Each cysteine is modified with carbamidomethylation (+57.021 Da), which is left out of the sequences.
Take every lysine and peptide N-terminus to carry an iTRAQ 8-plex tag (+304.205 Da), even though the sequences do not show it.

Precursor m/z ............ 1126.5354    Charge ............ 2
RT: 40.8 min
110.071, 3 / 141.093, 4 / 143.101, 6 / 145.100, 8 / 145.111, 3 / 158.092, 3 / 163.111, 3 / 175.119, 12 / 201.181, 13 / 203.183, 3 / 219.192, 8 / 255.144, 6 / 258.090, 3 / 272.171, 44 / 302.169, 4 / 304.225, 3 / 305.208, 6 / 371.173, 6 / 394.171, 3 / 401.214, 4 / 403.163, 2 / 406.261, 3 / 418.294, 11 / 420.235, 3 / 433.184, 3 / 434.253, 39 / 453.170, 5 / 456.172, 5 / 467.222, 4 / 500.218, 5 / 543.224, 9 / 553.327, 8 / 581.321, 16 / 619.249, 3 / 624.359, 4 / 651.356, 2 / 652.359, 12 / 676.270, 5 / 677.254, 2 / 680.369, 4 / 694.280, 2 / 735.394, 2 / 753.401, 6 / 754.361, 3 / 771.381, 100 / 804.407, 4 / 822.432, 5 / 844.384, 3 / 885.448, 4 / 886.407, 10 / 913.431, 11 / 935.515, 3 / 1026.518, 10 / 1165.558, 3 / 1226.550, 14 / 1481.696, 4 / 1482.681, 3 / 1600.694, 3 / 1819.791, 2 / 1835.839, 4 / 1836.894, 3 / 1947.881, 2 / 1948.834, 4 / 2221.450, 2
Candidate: EFATCLPQDDPCIEPR
Probability correct: 99%
Alternatives: none found
Formula: C89[13C]7H150N25[15N]O32S2 | Precursor mass error: +0.3 ppm | Intensity explained: 68% | Measured neutral mass: 2251.056 Da | Residues the ladder does not order: P7-D9, P11-I13
Peak assignments: 158.092 is y1-NH3, 175.119 is y1, 255.144 is y2-NH3, 258.090 is int(PC), 272.171 is y2, 371.173 is int(CLP), 401.214 is y3, 403.163 is int(CIE), 406.261 is a1, 434.253 is b1, 456.172 is int(PQDD), 500.218 is int(PCIE), 553.327 is a2, 581.321 is b2, 624.359 is a3, 652.359 is b3, 735.394 is b4-H2O, 753.401 is b4, 754.361 is y6-NH3, 771.381 is y6, 886.407 is y7, 913.431 is b5, 1026.518 is b6, 1226.550 is y10, 1481.696 is b10, 1600.694 is y13

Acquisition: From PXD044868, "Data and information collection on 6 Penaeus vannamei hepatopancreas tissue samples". In terms of species, the sample is from Penaeus vannamei. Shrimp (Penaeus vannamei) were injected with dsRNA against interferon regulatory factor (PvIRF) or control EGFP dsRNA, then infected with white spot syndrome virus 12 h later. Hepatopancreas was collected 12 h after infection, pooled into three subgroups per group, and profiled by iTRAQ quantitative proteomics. Sample details: material: hepatopancreas; treatment: white spot syndrome virus infection; time: 12 h post infection. Cleaved with trypsin. Analysis was carried out on Q Exactive HF.